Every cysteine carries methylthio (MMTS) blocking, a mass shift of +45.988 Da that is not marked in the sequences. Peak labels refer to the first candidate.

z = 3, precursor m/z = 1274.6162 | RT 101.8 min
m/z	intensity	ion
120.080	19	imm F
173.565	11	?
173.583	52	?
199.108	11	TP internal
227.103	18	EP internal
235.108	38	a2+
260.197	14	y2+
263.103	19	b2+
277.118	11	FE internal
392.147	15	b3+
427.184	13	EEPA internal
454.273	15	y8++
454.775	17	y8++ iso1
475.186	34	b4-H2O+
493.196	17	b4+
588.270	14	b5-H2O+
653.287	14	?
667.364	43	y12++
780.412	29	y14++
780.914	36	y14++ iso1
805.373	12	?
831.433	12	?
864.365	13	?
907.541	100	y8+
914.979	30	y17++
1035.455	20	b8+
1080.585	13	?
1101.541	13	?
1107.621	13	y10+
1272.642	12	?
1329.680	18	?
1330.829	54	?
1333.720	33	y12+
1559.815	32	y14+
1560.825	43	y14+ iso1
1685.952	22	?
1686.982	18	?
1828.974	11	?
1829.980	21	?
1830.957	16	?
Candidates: {"DFETLENWMLQTLNEEPATPEPEAEPPRAPELK": "probable, 90%"}
Modified residues: none | Matched intensity: 67% | Bonds covered: 10 of 32 | Protein: Thioredoxin domain-containing protein 5 (Txndc5, Q91W90) | Protein's organism: Mus musculus

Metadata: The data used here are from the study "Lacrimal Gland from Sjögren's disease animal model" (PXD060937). The sample comes from Mus musculus. Experimental condition: material: lacrimal gland; strain: NOR/LtJ (NOD-derived); health: Sjögren's disease model (dry eye); time: 38 weeks of age; extract: urea lysate, S-Trap tryptic digest. Proteins were subjected to digestion with trypsin. Instrument and fragmentation method: Orbitrap Fusion ETD, HCD.